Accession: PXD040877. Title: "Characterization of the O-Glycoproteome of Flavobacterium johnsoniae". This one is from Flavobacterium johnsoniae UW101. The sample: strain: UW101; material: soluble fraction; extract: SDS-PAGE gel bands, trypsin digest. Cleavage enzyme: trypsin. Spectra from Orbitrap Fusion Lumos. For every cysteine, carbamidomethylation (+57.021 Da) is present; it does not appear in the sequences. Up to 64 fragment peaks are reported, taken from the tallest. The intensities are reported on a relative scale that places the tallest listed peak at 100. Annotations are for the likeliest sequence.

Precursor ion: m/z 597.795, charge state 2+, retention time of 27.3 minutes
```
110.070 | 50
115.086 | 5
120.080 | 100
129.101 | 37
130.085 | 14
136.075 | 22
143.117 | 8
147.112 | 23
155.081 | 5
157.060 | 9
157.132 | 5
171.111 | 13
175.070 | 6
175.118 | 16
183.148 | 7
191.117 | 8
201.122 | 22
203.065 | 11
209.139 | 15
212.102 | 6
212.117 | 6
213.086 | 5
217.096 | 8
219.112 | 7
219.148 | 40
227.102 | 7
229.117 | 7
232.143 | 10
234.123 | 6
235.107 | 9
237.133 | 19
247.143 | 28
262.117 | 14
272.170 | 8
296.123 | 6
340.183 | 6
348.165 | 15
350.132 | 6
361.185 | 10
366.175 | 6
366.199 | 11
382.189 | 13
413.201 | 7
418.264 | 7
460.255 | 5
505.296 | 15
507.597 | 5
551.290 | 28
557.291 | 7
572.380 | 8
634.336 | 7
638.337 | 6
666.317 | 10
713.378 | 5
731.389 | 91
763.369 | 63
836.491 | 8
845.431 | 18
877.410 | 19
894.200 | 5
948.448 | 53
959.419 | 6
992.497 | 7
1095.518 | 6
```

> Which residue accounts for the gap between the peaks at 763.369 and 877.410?
The difference is 114.041, which corresponds to asparagine (N), residue mass 114.043.

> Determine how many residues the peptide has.
Residue count: 10.

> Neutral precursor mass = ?
First m/z − 1.00728, then × 2: 1193.575 Da.

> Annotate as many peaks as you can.
- y1, 175.12
- y4, 551.29
- y5, 666.32
- y6, 763.37
- y6^2, 382.19
- y7, 877.41
- y8, 948.45
- y9, 1095.52
- b2, 247.14
- a2, 219.15
- immonium F, 120.08
- immonium Y, 136.08

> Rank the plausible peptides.
VFANPDYNVR 0.99
Looks chimeric with: SDFNPESTGLK (2+, m/z 597.78): y1 147.11, b2 203.07, b3 350.13, y4 418.26, y5 505.30, y6 634.34, y7 731.39, y8 845.43, y9 992.50